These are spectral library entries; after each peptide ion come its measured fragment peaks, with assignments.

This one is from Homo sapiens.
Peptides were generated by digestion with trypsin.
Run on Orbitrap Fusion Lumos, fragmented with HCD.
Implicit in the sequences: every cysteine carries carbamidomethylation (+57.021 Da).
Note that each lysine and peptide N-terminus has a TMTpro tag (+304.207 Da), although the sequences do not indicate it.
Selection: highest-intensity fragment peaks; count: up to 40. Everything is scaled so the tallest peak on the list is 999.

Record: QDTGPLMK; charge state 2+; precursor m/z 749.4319
110.071 53, 178.405 846, 178.411 999, 230.170 298,
232.177 84, 233.180 87, 305.215 261 cleaved tag, 323.225 146,
376.289 64, 404.284 224, 405.279 56 a1, 433.274 181 b1,
451.321 389 y1, 503.353 146, 543.312 172, 548.302 331 b2,
582.363 155 y2, 649.350 175 b3, 706.371 153 b4, 717.412 72,
740.432 77 precursor-H2O 2+, 792.499 196 y4, 849.521 224 y5, 852.470 73,
872.457 83, 888.513 74 a6, 916.508 231 b6, 950.569 300 y6,
1047.550 188 b7, 1065.595 190 y7, 1193.653 76, 1268.699 94,
1319.719 68, 1324.719 62, 1325.728 80, 1336.730 356,
1337.729 561, 1340.738 298, 1341.741 424, 1342.746 641
How sure: 0.99